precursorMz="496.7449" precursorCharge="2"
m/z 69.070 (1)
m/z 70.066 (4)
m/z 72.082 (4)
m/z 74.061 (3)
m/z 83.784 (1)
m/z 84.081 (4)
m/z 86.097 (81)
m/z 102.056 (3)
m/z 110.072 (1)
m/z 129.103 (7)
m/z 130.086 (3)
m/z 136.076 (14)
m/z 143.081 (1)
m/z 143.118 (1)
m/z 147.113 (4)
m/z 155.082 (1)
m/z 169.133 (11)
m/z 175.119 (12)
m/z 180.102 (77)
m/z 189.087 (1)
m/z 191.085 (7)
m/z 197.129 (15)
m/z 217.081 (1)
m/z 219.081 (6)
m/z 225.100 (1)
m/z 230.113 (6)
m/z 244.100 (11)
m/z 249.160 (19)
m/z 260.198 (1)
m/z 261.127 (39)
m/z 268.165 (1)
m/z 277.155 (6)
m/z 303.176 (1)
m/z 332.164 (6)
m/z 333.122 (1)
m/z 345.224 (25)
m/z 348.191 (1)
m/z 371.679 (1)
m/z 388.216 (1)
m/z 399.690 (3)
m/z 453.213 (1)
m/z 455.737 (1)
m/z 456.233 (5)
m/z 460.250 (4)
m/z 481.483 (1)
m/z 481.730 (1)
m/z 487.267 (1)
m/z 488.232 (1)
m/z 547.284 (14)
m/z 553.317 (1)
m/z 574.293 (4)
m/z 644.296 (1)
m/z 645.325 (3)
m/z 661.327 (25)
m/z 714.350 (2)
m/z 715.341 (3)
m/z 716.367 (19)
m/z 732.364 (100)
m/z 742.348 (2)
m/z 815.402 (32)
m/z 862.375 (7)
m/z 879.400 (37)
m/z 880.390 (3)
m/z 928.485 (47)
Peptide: IM[Oxidation]ANSDGLR
Confidence: firm
Modifications: oxidation on M2; Elemental formula: C39H69N13O15S; Monoisotopic mass: 991.4757 Da; Intensity explained: 60%; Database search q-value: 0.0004; Precursor neutral mass: 991.475 Da; Stretches of unproven order: G7-L8
Peak annotations: 175.119 y1+; 345.224 y3+; 460.250 y4+; 547.284 y5+; 661.327 y6+; 732.364 y7+; 879.400 y8+; 261.127 b2+; 332.164 b3+; 644.296 y6-NH3+; 714.350 y7-H2O+; 715.341 y7-NH3+; 815.402 y8-CH4SO+; 862.375 y8-NH3+; 197.129 b2-CH4SO+; 268.165 b3-CH4SO+; 488.232 precursor-NH3++; 191.085 internal M[Oxidation]A-CO; 219.081 internal M[Oxidation]A; 333.122 internal M[Oxidation]AN; 86.097 imm(L/I)

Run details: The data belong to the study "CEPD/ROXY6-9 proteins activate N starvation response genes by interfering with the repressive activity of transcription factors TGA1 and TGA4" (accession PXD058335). The sample was obtained from Arabidopsis thaliana. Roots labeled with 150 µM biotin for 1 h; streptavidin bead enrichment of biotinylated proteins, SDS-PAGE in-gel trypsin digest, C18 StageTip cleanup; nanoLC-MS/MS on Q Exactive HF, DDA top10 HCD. Recorded for this sample: strain: Col-0; material: root; treatment: biotin 150 µM, 1 h; extract: streptavidin pull-down of biotinylated proteins. Cleavage enzyme: trypsin. The spectra were recorded on Q Exactive HF. Peaks come from MaxQuant's processed lists, in which most multiply charged fragments are given as 1+.